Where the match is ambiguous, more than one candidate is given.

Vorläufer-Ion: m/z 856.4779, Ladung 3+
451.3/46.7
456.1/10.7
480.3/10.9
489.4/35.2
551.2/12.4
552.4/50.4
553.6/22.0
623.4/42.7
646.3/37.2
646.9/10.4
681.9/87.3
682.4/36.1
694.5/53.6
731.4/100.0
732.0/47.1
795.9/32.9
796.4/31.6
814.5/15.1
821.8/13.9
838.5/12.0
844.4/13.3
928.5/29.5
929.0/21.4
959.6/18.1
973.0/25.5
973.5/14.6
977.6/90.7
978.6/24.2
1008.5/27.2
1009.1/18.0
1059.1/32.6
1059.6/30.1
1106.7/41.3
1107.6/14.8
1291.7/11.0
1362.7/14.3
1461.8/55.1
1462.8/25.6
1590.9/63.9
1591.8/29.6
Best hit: [TMTpro]-IEGPIQYDAAVEPSVAATK[TMTpro]
Conf.: 99%
Mods: a TMTpro tag on the N-terminus and a TMTpro tag on K19 | Formula: C103[13C]14H189N23[15N]4O36 | Explained intensity: 76% | Cleavages seen: 10 of 18 | Observed mass: 2566.412 Da | Order not shown by the fragments: I1-I5, Q6-A9, S14-V15
Assignments:
451.3  y1
552.4  y2
623.4  y3
694.5  y4
977.6  y7
489.4  y7++
1106.7  y8
814.5  b5
1291.7  b9
646.3  b9++
1362.7  b10
681.9  b10++
1461.8  b11
731.4  b11++
1590.9  b12
795.9  b12++
844.4  b13++
973.0  b16++
1008.5  b17++
1059.1  b18++
959.6  y7-H2O
928.5  b15-H2O++
978.6  y7 M+1
1107.6  y8 M+1
1591.8  b12 M+1

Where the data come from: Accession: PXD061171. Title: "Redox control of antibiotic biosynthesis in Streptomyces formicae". organism=Streptomyces formicae. The sample: material: whole-cell biomass; medium: SFM agar; time: 5 days growth. Enzyme: trypsin. Instrument: Orbitrap Eclipse, CID. MS2 resolution: low (0.5 m/z tolerance).